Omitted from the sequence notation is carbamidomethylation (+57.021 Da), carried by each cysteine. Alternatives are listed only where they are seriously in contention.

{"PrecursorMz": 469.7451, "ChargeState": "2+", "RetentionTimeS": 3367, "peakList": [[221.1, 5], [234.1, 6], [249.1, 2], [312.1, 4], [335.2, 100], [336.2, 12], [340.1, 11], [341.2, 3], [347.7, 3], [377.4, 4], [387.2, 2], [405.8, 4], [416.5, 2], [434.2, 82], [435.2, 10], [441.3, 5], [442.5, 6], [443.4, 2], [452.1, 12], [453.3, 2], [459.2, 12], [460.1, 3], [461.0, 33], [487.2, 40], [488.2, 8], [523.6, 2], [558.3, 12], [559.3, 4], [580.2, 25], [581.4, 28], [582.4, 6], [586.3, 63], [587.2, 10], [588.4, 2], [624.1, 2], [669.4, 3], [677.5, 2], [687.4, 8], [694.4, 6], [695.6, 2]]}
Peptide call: EDLFVTSK
Match confidence: 0.99
Chemical formula: C42H67N9O15
Theoretical neutral mass: 937.4757 Da
Precursor neutral mass: 937.476 Da
Residues whose order the peaks leave open: E1-D2, S7-K8
Annotation: 234.1 [y2], 335.2 [y3], 340.1 [b3-H2O], 347.7 [y6++], 434.2 [y4], 435.2 [y4 isotope], 461.0 [p-H2O++], 487.2 [b4-H2O], 488.2 [b4-H2O isotope], 581.4 [y5], 582.4 [y5 isotope], 586.3 [b5-H2O], 587.2 [b5-H2O isotope], 687.4 [b6-H2O], 694.4 [y6], 695.6 [y6 isotope]

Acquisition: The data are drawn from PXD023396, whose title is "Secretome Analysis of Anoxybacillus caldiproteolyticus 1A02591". The sample analysed here came from Thermaerobacillus caldiproteolyticus. Sample details: strain: 1A02591; material: culture supernatant (secretome); medium: casein medium (0.3% casein, 0.2% yeast extract, artificial seawater, pH 7.5); time: 12 h growth at 55°C; extract: TCA/acetone precipitated proteins, trypsin digest; genome: JAEILW000000000. For digestion, trypsin was used. Which instrument and fragmentation? LTQ Orbitrap Elite and CID. Low-resolution MS/MS; allow 0.5 m/z on fragment masses.